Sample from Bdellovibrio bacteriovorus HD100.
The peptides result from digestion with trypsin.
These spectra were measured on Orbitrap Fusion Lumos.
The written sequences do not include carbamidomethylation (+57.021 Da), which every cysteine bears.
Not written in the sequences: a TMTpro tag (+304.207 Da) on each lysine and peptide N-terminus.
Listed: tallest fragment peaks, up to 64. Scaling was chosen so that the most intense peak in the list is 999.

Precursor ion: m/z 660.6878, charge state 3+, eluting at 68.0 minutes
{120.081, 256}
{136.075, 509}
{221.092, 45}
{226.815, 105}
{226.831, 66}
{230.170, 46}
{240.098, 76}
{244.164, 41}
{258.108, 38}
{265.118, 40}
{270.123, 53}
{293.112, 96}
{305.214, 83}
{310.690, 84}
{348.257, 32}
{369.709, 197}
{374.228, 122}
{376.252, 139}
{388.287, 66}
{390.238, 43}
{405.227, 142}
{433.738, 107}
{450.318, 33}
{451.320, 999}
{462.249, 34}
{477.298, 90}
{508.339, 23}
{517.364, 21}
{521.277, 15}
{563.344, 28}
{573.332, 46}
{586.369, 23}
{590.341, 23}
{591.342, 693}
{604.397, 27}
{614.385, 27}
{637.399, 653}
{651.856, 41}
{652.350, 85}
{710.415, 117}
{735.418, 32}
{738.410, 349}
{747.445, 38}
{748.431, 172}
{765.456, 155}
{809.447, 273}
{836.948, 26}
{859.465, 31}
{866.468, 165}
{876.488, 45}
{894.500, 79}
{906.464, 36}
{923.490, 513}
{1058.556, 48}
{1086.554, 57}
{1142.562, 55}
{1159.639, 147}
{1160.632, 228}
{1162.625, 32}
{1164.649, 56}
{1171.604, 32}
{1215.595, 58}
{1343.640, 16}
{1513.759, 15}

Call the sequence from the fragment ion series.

The 3+ precursor at m/z 660.6878 corresponds to a neutral mass of 1979.042 Da.

Reading from the C-terminal end, the y series starts at water plus a proton (19.018):
y1 451.320: +432.302 = K(+304.21)
y2 637.399: +186.079 = W
y3 765.456: +128.057 = Q
y4 894.500: +129.044 = E
y? 1171.604: +277.104 = possibly N + Y (order not shown)
From the final y ion to the whole peptide (MH+): 808.44 = a gap (residues unknown)

b ions in order from the N-terminus, measured from a proton (1.007):
b1 376.252: +375.245 = A with the terminal +304.21
b2 477.298: +101.046 = T
b3 591.342: +114.044 = N
b4 738.410: +147.068 = F
b5 809.447: +71.037 = A
b6 866.468: +57.021 = G
b7 923.490: +57.022 = G
b8 1086.554: +163.064 = Y
b9 1215.595: +129.041 = E
Step from the final b ion to the whole peptide (MH+ - H2O): 746.44 = a gap (residues unknown)

Match: ATNFAGGYEQWK, calculated mass 1979.040 Da.

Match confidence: almost certain
Peaks accounted for:
- 451.320: y1+
- 591.342: b3+
- 637.399: y2+
- 923.490: b7+
- 136.075: immonium Y
- 738.410: b4+
- 809.447: b5+
- 120.081: immonium F
- 748.431: y3-NH3+
- 866.468: b6+
- 765.456: y3+
- 376.252: b1+
- 710.415: a4+
- 293.112: internal YE
- 477.298: b2+
- 310.690: y2-NH3++
- 305.214: tag ion
- 894.500: y4+
- 240.098: internal EQ-H2O
- 1215.595: b9+
- 1086.554: b8+
- 1058.556: a8+
- 573.332: b3-H2O+
- 876.488: y4-H2O+
- 221.092: internal GY
- 265.118: internal YE-CO
- 747.445: y3-H2O+
- 258.108: internal EQ
- 906.464: b7-NH3+
- 1171.604: y7+
- 348.257: a1+
- 563.344: a3+